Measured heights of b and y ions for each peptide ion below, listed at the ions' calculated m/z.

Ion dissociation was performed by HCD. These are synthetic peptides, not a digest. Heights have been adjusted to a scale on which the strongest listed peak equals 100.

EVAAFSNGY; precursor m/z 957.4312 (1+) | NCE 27
182.081 5 y1
229.118 17 b2
239.103 10 y2
300.155 57 b3
353.146 18 y3
371.193 100 b4
440.178 14 y4
518.261 43 b5
587.246 54 y5
605.293 20 b6
658.283 20 y6
719.336 6 b7
729.320 13 y7
776.357 19 b8

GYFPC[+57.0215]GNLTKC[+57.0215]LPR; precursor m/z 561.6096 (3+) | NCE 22
221.092 13 b2
368.160 9 b3
529.792 1 y9 2+
609.808 3 y10 2+
658.334 100 y11 2+
731.868 22 y12 2+

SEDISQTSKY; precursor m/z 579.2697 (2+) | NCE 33
182.081 11 y1
217.082 69 b2
310.176 24 y2
332.109 100 b3
397.208 19 y3
445.193 4 b4
498.256 25 y4
626.314 8 y5
660.284 4 b6
713.346 68 y6
826.430 20 y7
941.457 63 y8
1070.500 1 y9

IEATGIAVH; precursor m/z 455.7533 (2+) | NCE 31
156.077 100 y1
243.134 95 b2
255.145 40 y2
326.182 49 y3
496.288 32 y5
597.336 34 y6
668.373 73 y7
797.415 41 y8

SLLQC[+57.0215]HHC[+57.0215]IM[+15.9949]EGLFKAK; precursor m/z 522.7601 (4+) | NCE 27
147.113 3 y1
201.123 18 b2
218.150 3 y2
247.160 2 y4 2+
314.207 2 b3
332.213 2 y6 2+
346.245 2 y3
432.860 1 b10 3+
475.874 2 b11 3+
493.313 11 y4
494.881 2 b12 3+
496.248 2 y12 3+
549.591 7 y13 3+
575.268 2 b9 2+
592.278 12 y14 3+
606.397 3 y5
606.809 2 y10 2+
624.297 10 b15 3+
629.972 100 y15 3+
648.786 4 b10 2+
663.419 4 y6
667.667 5 y16 3+
675.339 2 y11 2+
713.307 3 b11 2+
741.818 10 b12 2+
743.868 2 y12 2+
792.461 3 y7
798.360 2 b13 2+
823.884 6 y13 2+
939.497 1 y8

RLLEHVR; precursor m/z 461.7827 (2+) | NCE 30
175.119 100 y1
270.192 6 b2
274.187 7 y2
325.193 25 b5 2+
374.727 10 b6 2+
383.732 6 y6 2+
411.246 32 y3
512.319 34 b4
540.289 7 y4
649.378 33 b5
653.373 24 y5
748.446 35 b6
766.457 35 y6